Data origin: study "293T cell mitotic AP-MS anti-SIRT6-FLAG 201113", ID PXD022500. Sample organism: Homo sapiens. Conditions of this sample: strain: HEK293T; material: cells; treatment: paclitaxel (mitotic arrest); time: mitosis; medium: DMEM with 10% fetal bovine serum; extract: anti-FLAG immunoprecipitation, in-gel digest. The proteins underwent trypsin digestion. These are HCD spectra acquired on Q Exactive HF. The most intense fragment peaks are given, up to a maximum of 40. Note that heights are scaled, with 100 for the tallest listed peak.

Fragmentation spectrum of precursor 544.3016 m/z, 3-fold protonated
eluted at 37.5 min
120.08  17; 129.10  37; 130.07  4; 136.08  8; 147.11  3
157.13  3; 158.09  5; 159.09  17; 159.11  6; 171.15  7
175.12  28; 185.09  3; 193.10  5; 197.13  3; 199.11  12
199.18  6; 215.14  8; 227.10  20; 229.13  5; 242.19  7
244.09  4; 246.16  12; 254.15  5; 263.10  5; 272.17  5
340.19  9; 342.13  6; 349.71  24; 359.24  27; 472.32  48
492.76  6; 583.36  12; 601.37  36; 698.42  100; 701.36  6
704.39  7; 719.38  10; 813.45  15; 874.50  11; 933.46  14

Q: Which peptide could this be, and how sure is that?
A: IKFDQSVDPEIIAR [near certain]

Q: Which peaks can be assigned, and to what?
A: [(120.08, "F immonium"), (158.09, "y1-NH3"), (175.12, "y1"), (199.11, "PE-CO internal"), (227.10, "PE internal"), (229.13, "y2-NH3"), (242.19, "b2"), (244.09, "DQ internal"), (246.16, "y2"), (263.10, "FD internal"), (340.19, "PEI internal"), (342.13, "DPE internal"), (349.71, "y6++"), (359.24, "y3"), (472.32, "y4"), (583.36, "y5-H2O"), (601.37, "y5"), (698.42, "y6"), (701.36, "b6-H2O"), (719.38, "b6"), (813.45, "y7"), (933.46, "b8")]

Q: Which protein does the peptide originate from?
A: ATP-dependent zinc metalloprotease YME1L1 (YME1L1, Q96TA2), residues 523 to 536.

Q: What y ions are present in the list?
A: y1, y2, y3, y4, y5, y6 and y7.

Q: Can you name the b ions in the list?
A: b2, b6 and b8.

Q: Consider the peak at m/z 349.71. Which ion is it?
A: Ion: y6++. m/z: 349.71. Corresponds to the last 6 residues (PEIIAR), charge 2+.